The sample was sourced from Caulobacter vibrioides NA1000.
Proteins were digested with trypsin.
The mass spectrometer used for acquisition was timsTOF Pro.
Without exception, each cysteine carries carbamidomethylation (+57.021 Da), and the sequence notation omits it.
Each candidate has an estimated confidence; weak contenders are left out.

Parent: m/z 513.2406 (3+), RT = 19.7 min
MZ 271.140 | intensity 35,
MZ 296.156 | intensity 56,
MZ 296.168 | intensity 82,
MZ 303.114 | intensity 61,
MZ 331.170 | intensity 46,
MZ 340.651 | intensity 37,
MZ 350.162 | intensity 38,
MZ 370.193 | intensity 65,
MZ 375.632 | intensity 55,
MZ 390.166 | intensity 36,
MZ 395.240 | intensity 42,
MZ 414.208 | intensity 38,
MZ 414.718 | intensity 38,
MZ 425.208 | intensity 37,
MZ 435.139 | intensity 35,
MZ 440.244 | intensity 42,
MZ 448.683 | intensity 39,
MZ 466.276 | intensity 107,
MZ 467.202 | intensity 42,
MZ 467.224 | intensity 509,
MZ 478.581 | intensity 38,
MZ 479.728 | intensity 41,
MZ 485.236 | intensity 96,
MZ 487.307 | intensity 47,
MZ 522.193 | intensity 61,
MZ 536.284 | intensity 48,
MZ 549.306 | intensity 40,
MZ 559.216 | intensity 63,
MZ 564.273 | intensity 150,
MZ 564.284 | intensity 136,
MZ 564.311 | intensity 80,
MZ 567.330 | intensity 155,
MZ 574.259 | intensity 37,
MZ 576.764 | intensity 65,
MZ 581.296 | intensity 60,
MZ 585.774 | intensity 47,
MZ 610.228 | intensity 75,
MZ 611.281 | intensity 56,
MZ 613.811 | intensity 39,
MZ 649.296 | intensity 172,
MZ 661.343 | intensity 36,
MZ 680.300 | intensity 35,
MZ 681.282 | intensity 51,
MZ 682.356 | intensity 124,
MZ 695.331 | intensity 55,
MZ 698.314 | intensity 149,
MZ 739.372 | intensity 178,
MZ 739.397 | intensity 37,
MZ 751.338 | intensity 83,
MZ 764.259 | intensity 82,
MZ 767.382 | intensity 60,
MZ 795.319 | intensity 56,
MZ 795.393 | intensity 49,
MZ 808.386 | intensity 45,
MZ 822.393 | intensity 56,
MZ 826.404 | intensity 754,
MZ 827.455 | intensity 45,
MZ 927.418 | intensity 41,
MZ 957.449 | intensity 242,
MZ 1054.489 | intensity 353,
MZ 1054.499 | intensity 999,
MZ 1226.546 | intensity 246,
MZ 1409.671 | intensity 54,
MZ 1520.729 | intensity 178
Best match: (-17.03)-QLAGDPM(+15.99)SGDTYRK [very likely]
Formula: C64H100N18O24S
Calculated mass: 1536.6879 Da
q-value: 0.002
Protein: 30S ribosomal protein S1 (CCNA_03702, A0A0H3CCW5)
Species: Caulobacter vibrioides
Measured neutral mass: 1536.700 Da
Order not shown by the fragments: Q1-A3, G4-M7, Y12-K14
Fragment assignments: b3 = 296.156, y6++ = 370.193, y3 = 466.276, y4-H2O = 549.306, y4 = 567.330, y5 = 682.356, y6 = 739.372, y7-H2O = 808.386, y7 = 826.404